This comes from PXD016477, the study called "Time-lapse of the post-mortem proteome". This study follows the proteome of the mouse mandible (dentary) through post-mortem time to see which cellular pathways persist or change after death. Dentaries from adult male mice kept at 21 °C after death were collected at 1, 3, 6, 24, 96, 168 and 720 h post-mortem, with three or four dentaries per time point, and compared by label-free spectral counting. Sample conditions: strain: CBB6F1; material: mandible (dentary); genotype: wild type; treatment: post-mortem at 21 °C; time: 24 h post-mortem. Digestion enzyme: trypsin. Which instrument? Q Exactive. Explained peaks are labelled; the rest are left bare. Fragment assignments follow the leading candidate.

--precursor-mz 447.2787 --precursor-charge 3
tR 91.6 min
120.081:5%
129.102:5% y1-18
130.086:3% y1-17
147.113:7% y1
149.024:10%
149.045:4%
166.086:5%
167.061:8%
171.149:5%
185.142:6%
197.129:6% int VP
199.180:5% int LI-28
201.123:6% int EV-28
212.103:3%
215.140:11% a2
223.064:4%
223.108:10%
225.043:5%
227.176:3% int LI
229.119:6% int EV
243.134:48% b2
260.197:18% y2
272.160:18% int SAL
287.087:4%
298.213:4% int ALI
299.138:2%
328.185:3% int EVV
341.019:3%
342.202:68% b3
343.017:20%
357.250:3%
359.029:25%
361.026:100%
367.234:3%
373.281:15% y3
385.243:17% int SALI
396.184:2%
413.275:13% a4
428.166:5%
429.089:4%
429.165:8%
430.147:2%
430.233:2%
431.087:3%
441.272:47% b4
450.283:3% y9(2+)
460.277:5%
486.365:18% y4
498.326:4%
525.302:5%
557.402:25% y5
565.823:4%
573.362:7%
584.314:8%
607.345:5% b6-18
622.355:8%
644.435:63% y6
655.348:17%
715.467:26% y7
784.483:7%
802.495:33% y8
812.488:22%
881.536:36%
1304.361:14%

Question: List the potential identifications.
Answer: IEVVPSASALIIK
Confidence in the match: 99%
Alternatives: none found

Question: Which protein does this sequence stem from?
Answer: Large ribosomal subunit protein uL11 (Rpl12, P35979), residues 71 to 83.

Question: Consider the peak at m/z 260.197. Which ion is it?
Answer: That peak, m/z 260.197, is y2: the last 2 residues (IK), charge 1+.